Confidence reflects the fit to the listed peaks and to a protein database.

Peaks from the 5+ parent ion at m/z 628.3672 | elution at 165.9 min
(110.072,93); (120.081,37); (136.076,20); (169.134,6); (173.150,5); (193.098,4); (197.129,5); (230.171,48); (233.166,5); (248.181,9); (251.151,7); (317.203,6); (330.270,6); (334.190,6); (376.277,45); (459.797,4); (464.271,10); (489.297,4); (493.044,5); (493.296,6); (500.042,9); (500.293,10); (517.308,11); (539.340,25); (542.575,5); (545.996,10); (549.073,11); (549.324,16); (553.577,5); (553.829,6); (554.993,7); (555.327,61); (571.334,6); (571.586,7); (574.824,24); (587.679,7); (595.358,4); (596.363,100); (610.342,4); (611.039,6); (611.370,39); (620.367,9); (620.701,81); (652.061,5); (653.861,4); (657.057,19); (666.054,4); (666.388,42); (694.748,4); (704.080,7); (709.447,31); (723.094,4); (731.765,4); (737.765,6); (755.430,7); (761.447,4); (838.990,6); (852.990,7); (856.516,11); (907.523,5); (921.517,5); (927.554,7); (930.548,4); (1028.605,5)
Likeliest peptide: [+229.1629]-SFPK[+229.1629]DDASK[+229.1629]PVHLTAFLGYK[+229.1629]
P(correct): 0.99
PTMs: a TMT 6/10/11-plex tag on the N-terminus, a TMT 6/10/11-plex tag on K4, a TMT 6/10/11-plex tag on K9 and a TMT 6/10/11-plex tag on K20; Calculated monoisotopic mass: 3136.8096 Da; Precursor error: -3.2 ppm; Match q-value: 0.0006
Marked peaks: H immonium (110.072) | F immonium (120.081) | Y immonium (136.076) | PV-CO internal (169.134) | PV internal (197.129) | tag ion (230.171) | HL internal (251.151) | b1 (317.203) | PVH internal (334.190) | y1 (376.277) | b4++ (459.797) | b2 (464.271) | b5++ (517.308) | y2 (539.340) | b9+++ (555.327) | b6++ (574.824) | b10+++ (587.679) | y3 (596.363) | b7++ (610.342) | b11+++ (620.701) | b8++ (653.861) | b12+++ (666.388) | b13+++ (704.080) | y4 (709.447) | b14+++ (737.765) | b15+++ (761.447) | y5 (856.516) | b19+++ (921.517) | y6 (927.554) | b11++ (930.548) | y7 (1028.605)

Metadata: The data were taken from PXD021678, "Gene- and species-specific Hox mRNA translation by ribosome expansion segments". The sample was taken from Mus musculus. Sample conditions: strain: C3H/10T1/2; material: cell lysate; extract: 4xS1m aptamer RNA pulldown, RNase A eluate. Digested with trypsin. Precursors were fragmented using HCD; instrument: LTQ Orbitrap Elite.